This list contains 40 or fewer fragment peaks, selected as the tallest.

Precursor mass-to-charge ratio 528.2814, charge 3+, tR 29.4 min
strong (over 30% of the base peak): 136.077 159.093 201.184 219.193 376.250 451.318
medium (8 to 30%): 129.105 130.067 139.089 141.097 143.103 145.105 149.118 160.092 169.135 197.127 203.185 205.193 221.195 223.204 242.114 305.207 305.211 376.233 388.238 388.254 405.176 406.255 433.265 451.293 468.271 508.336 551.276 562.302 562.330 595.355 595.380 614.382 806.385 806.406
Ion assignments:
451.318  y1+ +K[+304.2054]
614.382  y2+ +Y
376.250  b1+ +[+304.2054]-A
562.330  b2+ +W
806.406  b4+ +ED
136.077  immonium Y
159.093  immonium W
305.211  intact tag
Ranked matches:
  [+304.2054]-AWEDYYK[+304.2054] | very high
Molecular formula: C61[13C]14H107N15[15N]2O20; Theoretical neutral mass: 1581.8289 Da; Mass error: -4.1 ppm; Matched intensity: 37%; Backbone bonds with an ion: 5 of 6; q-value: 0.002; Source protein: K Homology domain-containing protein (FUBP3, A0ABI8APQ5); Taxon: Felis catus; Measured neutral mass: 1581.822 Da

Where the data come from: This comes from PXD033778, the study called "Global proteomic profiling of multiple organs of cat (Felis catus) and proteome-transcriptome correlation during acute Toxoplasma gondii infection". Organism: Felis catus. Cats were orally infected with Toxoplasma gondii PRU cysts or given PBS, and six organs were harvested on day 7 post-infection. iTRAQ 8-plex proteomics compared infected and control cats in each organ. Recorded for this sample: time: 7 days post-infection. The protein sample was treated with trypsin for digestion. The instrument used was TripleTOF 5600.